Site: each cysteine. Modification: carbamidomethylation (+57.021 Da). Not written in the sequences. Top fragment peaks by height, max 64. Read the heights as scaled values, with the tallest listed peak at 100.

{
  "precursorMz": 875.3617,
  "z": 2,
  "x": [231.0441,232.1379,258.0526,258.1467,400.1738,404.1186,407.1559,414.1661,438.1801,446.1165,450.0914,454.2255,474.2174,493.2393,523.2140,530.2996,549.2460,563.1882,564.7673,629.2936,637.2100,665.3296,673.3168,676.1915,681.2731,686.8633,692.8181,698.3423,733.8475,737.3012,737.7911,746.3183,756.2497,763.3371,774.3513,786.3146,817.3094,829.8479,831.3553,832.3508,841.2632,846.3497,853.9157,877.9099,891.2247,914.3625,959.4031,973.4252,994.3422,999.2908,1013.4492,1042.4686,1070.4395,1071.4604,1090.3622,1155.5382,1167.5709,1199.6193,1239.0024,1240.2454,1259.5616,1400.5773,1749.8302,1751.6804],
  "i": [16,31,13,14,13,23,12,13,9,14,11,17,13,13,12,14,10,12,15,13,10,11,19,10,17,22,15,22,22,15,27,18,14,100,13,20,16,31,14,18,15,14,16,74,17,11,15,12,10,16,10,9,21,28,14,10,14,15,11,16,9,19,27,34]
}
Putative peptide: YICNEGSYPMSTDGR, probability 50%; or anything else, probability 50%
Measured neutral mass: 1748.709 Da
Labelled peaks:
232.1379: y2
737.3012: b6
746.3183: y7-NH3
763.3371: y7
1013.4492: y9
1070.4395: y10

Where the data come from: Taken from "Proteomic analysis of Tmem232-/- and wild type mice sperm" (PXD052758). In terms of species, the sample is from Mus musculus. The study asks how loss of the transmembrane protein TMEM232 causes immotile, malformed sperm and male infertility in mice. Sperm from caudal epididymides of three Tmem232 knockout and three wild-type adult mice were compared by TMT-labelled quantitative proteomics. Sample details: material: sperm from caudal epididymis; time: 8 weeks old; multiplexed genotypes: Tmem232 knockout and wild type. The protease here was trypsin. The data come from timsTOF Pro. Fragment m/z values are singly charged equivalents where a charge could be assigned, and as recorded otherwise.